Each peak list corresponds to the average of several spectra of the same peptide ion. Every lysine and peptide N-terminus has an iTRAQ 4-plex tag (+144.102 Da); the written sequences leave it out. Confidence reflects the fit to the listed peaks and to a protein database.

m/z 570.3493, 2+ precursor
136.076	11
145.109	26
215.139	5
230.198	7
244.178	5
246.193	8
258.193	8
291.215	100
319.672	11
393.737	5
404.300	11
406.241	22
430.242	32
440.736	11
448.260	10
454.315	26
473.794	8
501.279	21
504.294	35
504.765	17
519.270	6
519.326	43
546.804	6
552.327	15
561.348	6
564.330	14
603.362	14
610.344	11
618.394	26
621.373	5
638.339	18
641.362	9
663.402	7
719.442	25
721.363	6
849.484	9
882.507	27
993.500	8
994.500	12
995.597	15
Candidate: LYTVIDK
Posterior probability: 0.99
Molecular formula: C48[13C]6H90N10[15N]2O14
Calculated monoisotopic mass: 1138.6841 Da
Intensity explained: 55%
Bond coverage: 6 of 6
Interpreted peaks:
136.076	11 (Imm-Y)
145.109	26 (intact tag)
215.139	5 (?)
230.198	7 (a1)
244.178	5 (?)
246.193	8 (?)
258.193	8 (b1)
291.215	100 (y1)
319.672	11 (?)
393.737	5 (?)
404.300	11 (?)
406.241	22 (y2)
430.242	32 (?)
440.736	11 (?)
448.260	10 (?)
454.315	26 (?)
473.794	8 (?)
501.279	21 (?)
504.294	35 (b3-H2O)
504.765	17 (?)
519.270	6 (?)
519.326	43 (y3)
546.804	6 (?)
552.327	15 (?)
561.348	6 (precursor-H2O^2)
564.330	14 (?)
603.362	14 (b4-H2O)
610.344	11 (?)
618.394	26 (y4)
621.373	5 (b4)
638.339	18 (?)
641.362	9 (?)
663.402	7 (?)
719.442	25 (y5)
721.363	6 (?)
849.484	9 (b6)
882.507	27 (y6)
993.500	8 (?)
994.500	12 (?)
995.597	15 (?)

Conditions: The sample was prepared from Plasmodium falciparum. Precursors were fragmented using HCD.